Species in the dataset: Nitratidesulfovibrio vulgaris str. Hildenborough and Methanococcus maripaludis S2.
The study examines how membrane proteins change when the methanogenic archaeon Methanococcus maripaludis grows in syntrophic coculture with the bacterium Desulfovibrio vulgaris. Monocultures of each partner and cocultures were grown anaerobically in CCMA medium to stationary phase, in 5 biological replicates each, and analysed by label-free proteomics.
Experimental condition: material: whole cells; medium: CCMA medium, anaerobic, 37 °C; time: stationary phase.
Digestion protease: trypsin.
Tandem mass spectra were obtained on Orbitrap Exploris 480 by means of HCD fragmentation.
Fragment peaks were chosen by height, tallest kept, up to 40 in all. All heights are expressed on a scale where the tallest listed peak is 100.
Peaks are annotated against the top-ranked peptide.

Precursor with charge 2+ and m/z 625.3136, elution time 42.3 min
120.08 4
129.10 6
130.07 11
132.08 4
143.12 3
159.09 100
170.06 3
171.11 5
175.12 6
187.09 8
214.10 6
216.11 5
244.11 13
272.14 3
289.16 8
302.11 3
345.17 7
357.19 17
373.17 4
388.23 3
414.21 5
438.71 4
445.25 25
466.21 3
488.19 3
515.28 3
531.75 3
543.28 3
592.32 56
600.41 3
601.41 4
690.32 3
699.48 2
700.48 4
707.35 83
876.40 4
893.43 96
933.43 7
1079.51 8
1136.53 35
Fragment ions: 120.08 imm F, 143.12 a2, 159.09 imm W, 171.11 b2, 175.12 y1, 216.11 internal GW-CO, 244.11 internal GW, 272.14 y2-NH3, 289.16 y2, 302.11 internal WD, 345.17 y6-H2O++, 357.19 b3, 373.17 internal WW, 388.23 y3, 438.71 y7-NH3++, 445.25 y4, 488.19 internal WWD, 515.28 a4, 531.75 y8-NH3++, 543.28 b4, 592.32 y5, 690.32 y6-NH3, 707.35 y6, 876.40 y7-NH3, 893.43 y7, 1079.51 y8, 1136.53 y9
ID: LGWWDFGVNR - almost certain
Mods: none; Mass error: +6.9 ppm; Intensity explained: 89%; Backbone bonds with an ion: 9 of 9; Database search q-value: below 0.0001; Species: Nitratidesulfovibrio vulgaris; Neutral mass: 1248.613 Da